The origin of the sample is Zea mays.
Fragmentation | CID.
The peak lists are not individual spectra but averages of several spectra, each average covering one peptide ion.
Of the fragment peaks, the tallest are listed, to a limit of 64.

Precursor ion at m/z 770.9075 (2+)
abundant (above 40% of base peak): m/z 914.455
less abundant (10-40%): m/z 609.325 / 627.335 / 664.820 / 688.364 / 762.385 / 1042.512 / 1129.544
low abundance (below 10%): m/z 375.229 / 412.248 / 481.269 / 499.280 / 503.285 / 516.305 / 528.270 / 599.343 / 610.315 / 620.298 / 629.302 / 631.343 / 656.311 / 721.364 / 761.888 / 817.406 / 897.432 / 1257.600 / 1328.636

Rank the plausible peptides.
VLAQSQPEGQGATVR, 99%

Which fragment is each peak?
375.23,y3 +TVR
503.29,y5 +GA
631.34,y6 +Q
688.36,y7 +G
817.41,y8 +E
914.46,y9 +P
1042.51,y10 +Q
1129.54,y11 +S
1257.60,y12 +Q
629.30,y12^2
1328.64,y13 +A
664.82,y13^2
721.36,y14^2 +L
412.25,b4
499.28,b5 +S
627.34,b6 +Q
897.43,y9-NH3
620.30,y12-H2O^2
656.31,y13-NH3^2
481.27,b5-H2O
609.33,b6-H2O
610.32,b6-NH3
599.34,a6
761.89,prec-H2O^2
762.39,prec-NH3^2

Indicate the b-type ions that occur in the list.
b4, b5 and b6.